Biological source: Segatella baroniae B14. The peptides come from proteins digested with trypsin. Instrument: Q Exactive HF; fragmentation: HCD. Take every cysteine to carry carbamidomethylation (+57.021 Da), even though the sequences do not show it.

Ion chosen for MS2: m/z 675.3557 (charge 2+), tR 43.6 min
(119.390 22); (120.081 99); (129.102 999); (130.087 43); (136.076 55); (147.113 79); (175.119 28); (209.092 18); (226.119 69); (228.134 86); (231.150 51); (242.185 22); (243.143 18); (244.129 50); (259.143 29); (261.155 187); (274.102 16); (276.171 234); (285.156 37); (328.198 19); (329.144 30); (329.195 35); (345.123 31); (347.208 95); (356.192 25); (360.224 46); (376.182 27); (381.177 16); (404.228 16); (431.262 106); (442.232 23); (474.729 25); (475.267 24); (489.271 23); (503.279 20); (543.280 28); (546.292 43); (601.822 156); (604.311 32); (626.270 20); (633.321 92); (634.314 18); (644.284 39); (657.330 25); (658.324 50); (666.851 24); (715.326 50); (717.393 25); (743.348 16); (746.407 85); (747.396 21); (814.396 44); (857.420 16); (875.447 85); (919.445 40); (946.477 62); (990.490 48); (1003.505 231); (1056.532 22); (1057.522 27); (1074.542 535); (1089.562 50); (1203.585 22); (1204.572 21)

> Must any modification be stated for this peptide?
No, none to report.

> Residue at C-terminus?
Lysine, written K.

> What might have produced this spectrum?
FKAGAELSDAVNK (confidence 0.99)

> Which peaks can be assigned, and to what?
{"129.102": "y1-H2O", "1074.542": "y11", "276.171": "b2", "1003.505": "y10", "261.155": "y2", "601.822": "y12^2", "431.262": "y4", "120.081": "imm F", "347.208": "b3", "633.321": "y6", "746.407": "y7", "875.447": "y8", "147.113": "y1", "946.477": "y9", "244.129": "y2-NH3", "1089.562": "b11", "990.490": "b10", "360.224": "y3", "546.292": "y5", "130.087": "y1-NH3", "919.445": "b9", "285.156": "internal AVN", "329.195": "b3-H2O", "604.311": "b6", "329.144": "internal AGAE", "259.143": "b2-NH3", "1057.522": "y11-NH3", "717.393": "b7", "475.267": "b5", "1056.532": "y11-H2O", "328.198": "internal KAGA", "243.143": "y2-H2O", "274.102": "internal SDA", "404.228": "b4"}